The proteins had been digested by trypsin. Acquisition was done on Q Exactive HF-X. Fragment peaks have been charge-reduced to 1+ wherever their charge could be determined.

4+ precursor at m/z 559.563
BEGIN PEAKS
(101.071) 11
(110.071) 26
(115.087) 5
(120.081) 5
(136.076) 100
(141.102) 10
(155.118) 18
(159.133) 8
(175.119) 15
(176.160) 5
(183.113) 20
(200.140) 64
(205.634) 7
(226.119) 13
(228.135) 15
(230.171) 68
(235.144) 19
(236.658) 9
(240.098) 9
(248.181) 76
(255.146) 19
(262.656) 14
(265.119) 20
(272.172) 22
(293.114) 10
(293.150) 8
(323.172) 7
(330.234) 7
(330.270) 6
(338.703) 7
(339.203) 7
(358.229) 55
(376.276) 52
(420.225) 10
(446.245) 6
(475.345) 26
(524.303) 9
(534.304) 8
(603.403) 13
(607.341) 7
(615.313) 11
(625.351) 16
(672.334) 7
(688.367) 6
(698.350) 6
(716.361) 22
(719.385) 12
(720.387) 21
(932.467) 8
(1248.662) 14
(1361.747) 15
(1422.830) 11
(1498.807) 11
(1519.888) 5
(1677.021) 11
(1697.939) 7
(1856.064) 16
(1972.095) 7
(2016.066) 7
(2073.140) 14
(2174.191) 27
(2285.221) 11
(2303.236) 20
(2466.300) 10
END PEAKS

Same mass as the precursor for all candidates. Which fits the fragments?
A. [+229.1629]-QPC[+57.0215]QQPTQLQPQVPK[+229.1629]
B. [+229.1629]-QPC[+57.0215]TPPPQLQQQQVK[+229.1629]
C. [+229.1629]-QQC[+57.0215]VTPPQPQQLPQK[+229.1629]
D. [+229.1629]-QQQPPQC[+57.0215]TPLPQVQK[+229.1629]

Best fit: B

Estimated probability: 0.99
Marked peaks: 376.276 y1+, 475.345 y2+, 603.403 y3+, 1422.830 y10+, 1519.888 y11+, 358.229 b1+, 615.313 b3+, 716.361 b4+, 1248.662 b9+, 698.350 b4-H2O+, 330.234 a1+, 688.367 a4+, 101.071 imm(Q), 230.171 cleaved tag